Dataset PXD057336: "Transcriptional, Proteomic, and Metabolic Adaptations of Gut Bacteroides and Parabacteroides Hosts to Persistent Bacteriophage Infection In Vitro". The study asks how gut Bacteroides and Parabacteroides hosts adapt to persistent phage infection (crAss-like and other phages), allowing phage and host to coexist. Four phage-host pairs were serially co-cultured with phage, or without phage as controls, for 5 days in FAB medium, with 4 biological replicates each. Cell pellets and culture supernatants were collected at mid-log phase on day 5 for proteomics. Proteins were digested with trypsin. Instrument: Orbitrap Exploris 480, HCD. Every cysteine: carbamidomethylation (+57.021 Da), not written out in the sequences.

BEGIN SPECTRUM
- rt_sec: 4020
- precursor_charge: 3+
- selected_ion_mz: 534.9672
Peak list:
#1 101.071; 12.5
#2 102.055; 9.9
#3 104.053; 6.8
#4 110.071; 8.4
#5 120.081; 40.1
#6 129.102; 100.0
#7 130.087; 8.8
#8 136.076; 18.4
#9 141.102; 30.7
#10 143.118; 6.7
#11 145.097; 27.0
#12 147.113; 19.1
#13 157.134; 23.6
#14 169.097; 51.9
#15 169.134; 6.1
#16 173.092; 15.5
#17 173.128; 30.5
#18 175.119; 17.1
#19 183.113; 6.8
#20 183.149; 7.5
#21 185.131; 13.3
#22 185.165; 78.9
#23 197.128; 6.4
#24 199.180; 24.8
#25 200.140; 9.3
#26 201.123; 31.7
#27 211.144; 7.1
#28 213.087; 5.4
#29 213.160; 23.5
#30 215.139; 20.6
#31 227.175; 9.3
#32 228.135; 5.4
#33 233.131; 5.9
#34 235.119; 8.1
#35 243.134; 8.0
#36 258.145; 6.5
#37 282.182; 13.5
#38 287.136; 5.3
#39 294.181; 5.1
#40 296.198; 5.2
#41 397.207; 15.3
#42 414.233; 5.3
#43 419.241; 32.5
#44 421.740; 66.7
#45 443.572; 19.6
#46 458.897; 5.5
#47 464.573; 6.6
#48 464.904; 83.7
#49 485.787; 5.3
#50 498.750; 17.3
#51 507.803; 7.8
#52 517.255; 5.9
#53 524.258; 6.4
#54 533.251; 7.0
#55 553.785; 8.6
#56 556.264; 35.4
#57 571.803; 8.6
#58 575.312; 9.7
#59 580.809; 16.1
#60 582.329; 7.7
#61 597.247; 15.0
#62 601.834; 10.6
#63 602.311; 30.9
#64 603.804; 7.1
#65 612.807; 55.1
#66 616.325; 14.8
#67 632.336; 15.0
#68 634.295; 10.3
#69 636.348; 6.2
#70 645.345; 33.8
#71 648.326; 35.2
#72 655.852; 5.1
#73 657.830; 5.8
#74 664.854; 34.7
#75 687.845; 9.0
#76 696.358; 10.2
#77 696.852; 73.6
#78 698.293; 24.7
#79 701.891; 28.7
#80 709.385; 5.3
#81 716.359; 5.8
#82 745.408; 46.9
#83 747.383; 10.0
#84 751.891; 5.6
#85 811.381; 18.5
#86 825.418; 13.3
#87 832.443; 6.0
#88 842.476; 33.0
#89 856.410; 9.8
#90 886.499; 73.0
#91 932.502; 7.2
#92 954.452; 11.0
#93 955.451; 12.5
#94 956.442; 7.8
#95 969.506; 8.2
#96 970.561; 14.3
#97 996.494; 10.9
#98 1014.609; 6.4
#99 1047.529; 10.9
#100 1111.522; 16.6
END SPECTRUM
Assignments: 102.055 is imm E, 104.053 is imm M, 173.128 is a2, 175.119 is y1, 183.113 is b2-H2O, 201.123 is b2, 296.198 is b3-H2O, 507.803 is y9²⁺, 601.834 is y11²⁺, 636.348 is y12-H2O²⁺, 645.345 is y12²⁺, 701.891 is y13²⁺, 745.408 is y14²⁺, 886.499 is y8, 1014.609 is y9
Peptide call: ISLSGMKPGTEITLR, 99%
Modifications: none | Calculated monoisotopic mass: 1601.8811 Da | Mass error: -0.8 ppm | Intensity explained: 17% | Precursor neutral mass: 1601.880 Da